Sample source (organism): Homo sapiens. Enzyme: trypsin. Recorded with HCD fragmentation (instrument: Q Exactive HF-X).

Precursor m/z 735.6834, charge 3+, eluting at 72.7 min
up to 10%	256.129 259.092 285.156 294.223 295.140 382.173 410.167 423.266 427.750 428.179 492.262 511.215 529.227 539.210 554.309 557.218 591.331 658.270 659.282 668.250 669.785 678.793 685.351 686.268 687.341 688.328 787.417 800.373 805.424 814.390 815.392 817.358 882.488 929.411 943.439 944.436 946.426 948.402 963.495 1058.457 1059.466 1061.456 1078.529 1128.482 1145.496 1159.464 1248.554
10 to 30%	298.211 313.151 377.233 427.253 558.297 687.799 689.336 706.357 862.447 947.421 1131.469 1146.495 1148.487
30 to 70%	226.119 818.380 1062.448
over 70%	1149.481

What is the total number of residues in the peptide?
19 residues long.

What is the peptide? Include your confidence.
EEVK(+4)EVS(ph)IEDTGVDVDPEK(+4)
Assignment confidence: 0.99

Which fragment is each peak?
y6-NH3 (689.336) | y3 (377.233) | y6 (706.357) | y8 (862.447) | y10 (1078.529) | y7 (805.424) | y5 (591.331) | y9 (963.495) | b2 (259.092) | y4 (492.262) | b7-H3PO4 (787.417)